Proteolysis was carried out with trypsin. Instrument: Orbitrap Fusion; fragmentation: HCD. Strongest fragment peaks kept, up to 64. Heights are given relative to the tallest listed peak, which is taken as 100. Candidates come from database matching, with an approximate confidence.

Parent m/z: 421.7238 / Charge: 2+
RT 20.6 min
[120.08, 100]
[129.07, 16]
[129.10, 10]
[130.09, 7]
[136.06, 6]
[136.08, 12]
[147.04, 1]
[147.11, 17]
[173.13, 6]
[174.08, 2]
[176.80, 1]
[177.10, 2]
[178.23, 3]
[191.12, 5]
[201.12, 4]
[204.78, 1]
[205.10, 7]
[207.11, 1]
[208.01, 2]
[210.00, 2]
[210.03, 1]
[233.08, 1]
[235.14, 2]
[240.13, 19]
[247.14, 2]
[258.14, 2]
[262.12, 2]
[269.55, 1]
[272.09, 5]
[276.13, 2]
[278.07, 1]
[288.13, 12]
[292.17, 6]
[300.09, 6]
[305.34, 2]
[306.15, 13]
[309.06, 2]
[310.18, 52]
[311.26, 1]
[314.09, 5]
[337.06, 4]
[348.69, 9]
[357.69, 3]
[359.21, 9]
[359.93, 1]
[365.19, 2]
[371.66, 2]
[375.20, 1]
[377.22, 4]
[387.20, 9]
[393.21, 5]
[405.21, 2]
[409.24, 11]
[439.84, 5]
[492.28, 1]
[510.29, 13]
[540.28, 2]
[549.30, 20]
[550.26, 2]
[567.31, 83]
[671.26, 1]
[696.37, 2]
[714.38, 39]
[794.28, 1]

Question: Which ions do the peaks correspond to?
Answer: y1 at 147.11, y2 at 310.18, y3 at 409.24, y4 at 510.29, y5 at 567.31, y6 at 714.38, y6^2+ at 357.69, y7^2+ at 393.21, b2 at 129.07, b3 at 276.13, y1-18 at 129.10, y1-17 at 130.09, y2-18 at 292.17, y4-18 at 492.28, y5-18 at 549.30, y6-18 at 696.37, y6-18^2+ at 348.69, internal-TV-28 at 173.13, internal-FG-28 at 177.10, internal-TV at 201.12, internal-FG at 205.10, internal-GTV-18 at 240.13, internal-GTV at 258.14, internal-FGT-18 at 288.13, internal-FGT at 306.15, internal-FGTV at 405.21, Imm-F at 120.08, Imm-Y at 136.08

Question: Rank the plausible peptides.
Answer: GAFGTVYK
Match confidence: 99%
Also possible: nothing close

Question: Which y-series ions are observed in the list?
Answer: y1, y2, y3, y4, y5, y6 and y7.

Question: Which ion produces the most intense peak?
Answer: At m/z 120.08 the ion is Imm-F, which denotes the immonium ion of phenylalanine.